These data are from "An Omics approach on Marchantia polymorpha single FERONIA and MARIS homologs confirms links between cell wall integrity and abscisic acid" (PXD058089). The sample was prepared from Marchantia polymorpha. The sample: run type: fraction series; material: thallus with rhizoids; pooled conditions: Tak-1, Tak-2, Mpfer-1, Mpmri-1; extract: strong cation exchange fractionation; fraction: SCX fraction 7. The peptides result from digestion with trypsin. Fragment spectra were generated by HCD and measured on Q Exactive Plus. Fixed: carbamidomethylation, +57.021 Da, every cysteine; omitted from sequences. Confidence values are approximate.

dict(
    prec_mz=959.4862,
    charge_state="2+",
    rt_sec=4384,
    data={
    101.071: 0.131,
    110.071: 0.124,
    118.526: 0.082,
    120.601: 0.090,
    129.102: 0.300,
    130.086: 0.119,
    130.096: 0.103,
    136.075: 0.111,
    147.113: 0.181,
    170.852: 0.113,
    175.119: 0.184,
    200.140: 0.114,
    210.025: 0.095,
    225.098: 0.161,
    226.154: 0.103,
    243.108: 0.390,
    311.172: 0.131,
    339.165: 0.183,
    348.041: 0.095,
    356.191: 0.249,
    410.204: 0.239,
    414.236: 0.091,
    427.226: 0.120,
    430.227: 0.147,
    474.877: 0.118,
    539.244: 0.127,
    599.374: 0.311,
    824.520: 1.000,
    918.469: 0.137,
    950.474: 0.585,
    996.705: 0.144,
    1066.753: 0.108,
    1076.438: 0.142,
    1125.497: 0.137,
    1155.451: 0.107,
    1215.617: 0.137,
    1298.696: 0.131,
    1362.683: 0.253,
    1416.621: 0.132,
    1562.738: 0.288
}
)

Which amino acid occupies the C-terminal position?
Lysine (K)

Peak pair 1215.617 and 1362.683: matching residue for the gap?
Gap: 147.066 | Match: phenylalanine (F) | Residue mass: 147.068

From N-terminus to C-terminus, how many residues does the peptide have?
Peptide length = 16 residues.

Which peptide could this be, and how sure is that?
QNIAEFEM(ox)DPKPEILK
Confidence in the match: confident
Competing matches: none close

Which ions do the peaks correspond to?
[(101.07, "a1"), (129.10, "y1-H2O"), (130.09, "y1-NH3"), (147.11, "y1"), (225.10, "b2-H2O"), (226.15, "PK internal"), (243.11, "b2"), (339.17, "b3-NH3"), (356.19, "b3"), (410.20, "b4-NH3"), (427.23, "b4"), (539.24, "b5-NH3"), (599.37, "y5"), (824.52, "y7"), (950.47, "precursor-H2O++"), (1076.44, "b9-H2O"), (1215.62, "y10"), (1298.70, "y11-CH4SO"), (1362.68, "y11"), (1416.62, "b12")]

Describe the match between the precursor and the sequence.
By calculation the m/z is 959.4850, which means an error of +1.3 ppm.

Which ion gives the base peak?
m/z 824.520 is labelled y7, which refers to the last 7 residues (PKPEILK), charge 1+.

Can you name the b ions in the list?
b2, b3, b4 and b12.